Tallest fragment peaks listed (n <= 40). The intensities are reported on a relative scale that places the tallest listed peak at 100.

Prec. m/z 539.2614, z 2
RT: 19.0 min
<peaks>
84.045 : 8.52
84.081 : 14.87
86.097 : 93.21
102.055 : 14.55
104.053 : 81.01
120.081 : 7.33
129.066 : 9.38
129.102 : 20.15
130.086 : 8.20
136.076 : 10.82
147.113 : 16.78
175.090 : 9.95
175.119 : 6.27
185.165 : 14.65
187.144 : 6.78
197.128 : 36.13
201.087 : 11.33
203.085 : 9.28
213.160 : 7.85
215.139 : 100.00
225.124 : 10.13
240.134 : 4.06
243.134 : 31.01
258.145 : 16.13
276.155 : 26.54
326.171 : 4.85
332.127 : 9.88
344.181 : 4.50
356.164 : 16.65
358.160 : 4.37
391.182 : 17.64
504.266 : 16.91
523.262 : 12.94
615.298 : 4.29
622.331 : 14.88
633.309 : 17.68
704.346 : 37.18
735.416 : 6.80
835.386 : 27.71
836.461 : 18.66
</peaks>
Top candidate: EIMAELDEK - near certain
Calculated mass: 1076.5060 Da
Precursor error: +2.1 ppm
Observed mass: 1076.508 Da
Interpreted peaks:
| m/z | ion |
|---|---|
| 215.139 | a2+ |
| 86.097 | imm. L/I |
| 104.053 | imm. M |
| 704.346 | y6+ |
| 243.134 | b2+ |
| 835.386 | y7+ |
| 276.155 | y2+ |
| 129.102 | y1-H2O+ |
| 633.309 | y5+ |
| 391.182 | y3+ |
| 504.266 | y4+ |
| 147.113 | y1+ |
| 356.164 | b3-H2O+ |
| 258.145 | y2-H2O+ |
| 84.081 | imm. K-NH3 |
| 102.055 | a1+ |
| 201.087 | int. AE |
| 225.124 | b2-H2O+ |
| 175.090 | int. MA-CO |
| 332.127 | int. MAE |
| 203.085 | int. MA |
| 84.045 | imm. E-H2O |
| 130.086 | y1-NH3+ |
| 358.160 | int. ELD |
| 615.298 | y5-H2O+ |
Probably co-isolated: LETLVYNAR, 2+, precursor 539.80. Ions: y1+ 175.119, b3+ 344.181, y4+ 523.262, y5+ 622.331, y6+ 735.416, y7+ 836.461

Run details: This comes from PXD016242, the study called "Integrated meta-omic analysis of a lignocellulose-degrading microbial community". Experimental condition: organism: SEM1b microbial consortium (Ruminiclostridium thermocellum, Coprothermobacter proteolyticus, Methanothermobacter thermautotrophicus and others); material: cells from culture; medium: spruce cellulose medium; time: 13 h. The peptides result from digestion with trypsin. The measurements used Q Exactive as the mass spectrometer and HCD for fragmentation.